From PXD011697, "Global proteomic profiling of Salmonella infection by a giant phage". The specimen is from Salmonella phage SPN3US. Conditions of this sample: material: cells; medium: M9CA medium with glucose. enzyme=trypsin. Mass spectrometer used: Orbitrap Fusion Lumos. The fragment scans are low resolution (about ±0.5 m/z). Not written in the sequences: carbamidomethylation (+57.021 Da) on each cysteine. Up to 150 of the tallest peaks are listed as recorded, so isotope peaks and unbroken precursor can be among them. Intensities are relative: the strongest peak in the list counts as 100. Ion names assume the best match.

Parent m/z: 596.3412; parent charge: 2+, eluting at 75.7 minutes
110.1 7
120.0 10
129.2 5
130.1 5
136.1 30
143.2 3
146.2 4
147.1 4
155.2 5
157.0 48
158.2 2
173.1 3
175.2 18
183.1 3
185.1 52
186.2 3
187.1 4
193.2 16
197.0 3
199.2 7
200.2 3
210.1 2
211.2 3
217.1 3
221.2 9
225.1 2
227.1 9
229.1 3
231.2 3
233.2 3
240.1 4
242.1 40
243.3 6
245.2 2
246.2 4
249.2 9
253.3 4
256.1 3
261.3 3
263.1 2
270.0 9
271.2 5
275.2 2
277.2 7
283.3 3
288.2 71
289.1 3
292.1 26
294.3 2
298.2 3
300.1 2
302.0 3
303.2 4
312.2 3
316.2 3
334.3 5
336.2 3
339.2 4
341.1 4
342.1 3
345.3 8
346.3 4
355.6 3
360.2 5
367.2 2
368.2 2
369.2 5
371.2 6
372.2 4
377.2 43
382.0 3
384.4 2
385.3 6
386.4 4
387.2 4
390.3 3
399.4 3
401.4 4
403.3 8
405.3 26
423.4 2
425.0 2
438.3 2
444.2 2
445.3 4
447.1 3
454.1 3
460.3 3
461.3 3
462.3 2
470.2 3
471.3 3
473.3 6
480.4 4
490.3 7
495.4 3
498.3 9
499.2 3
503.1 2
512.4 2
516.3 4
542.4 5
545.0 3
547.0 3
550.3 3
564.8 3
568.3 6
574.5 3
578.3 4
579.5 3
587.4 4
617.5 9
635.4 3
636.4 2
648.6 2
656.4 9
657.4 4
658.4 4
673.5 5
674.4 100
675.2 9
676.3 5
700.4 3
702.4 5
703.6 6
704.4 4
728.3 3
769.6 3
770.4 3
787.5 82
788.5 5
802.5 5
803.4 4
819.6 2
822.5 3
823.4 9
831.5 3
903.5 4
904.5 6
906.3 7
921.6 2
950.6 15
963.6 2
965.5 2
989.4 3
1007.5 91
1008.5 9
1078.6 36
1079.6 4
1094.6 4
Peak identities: 175.2: y1, 288.2: y2, 403.3: y3, 516.3: y4, 617.5: y5, 674.4: y6, 787.5: y7, 950.6: y8, 1007.5: y9, 1078.6: y10, 185.1: b2, 242.1: b3, 405.3: b4, 904.5: b9, 498.3: y4-18, 656.4: y6-18, 770.4: y7-17, 377.2: a4, 157.0: a2 or y1-18, 136.1: imm. Y, 675.2: y6 13C, 788.5: y7 13C, 1008.5: y9 13C, 1079.6: y10 13C
Ranking:
- IAGYLGTLN[+0.9840]LR [0.99]
Modified residues: deamidation on N9; Theoretical neutral mass: 1190.6659 Da; Precursor mass error: +1.6 ppm; Matched intensity: 58%; Organism: Salmonella phage; Neutral mass: 1190.668 Da